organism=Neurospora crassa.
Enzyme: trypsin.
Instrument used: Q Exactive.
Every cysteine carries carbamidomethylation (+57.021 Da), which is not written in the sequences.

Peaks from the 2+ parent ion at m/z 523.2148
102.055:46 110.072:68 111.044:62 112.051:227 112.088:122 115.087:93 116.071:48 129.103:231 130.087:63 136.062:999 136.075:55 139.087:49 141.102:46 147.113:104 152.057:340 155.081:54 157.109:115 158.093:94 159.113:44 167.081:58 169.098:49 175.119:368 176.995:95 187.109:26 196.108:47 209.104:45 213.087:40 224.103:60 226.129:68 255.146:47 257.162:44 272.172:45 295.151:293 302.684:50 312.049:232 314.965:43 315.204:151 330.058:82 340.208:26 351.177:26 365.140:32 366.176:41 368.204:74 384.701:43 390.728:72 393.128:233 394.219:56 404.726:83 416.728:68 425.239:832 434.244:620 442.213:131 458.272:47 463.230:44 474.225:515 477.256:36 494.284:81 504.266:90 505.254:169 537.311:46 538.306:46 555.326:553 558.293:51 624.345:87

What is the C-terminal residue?
Arginine, symbol R.

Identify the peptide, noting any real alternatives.
#1 S[Phospho]RS[Phospho]PPSVR (0.99)

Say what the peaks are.
112.088 = R-NH3 immonium | 157.109 = y(1)-H2O | 158.093 = y(1)-NH3 | 175.119 = y(1) | 226.129 = b(2)-H3PO4 | 257.162 = y(2)-NH3 | 390.728 = y(7)-H3PO4++ | 393.128 = b(3)-H3PO4 | 458.272 = y(4) | 474.225 = parent-H3PO4++ | 537.311 = y(5)-H2O | 538.306 = y(5)-NH3 | 555.326 = y(5) | 624.345 = y(6)-H3PO4

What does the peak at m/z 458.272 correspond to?
It is y(4) at m/z 458.272: the last 4 residues (PSVR), charge 1+.

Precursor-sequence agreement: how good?
Taking 523.2150 as the calculated m/z, the error equals -0.4 ppm.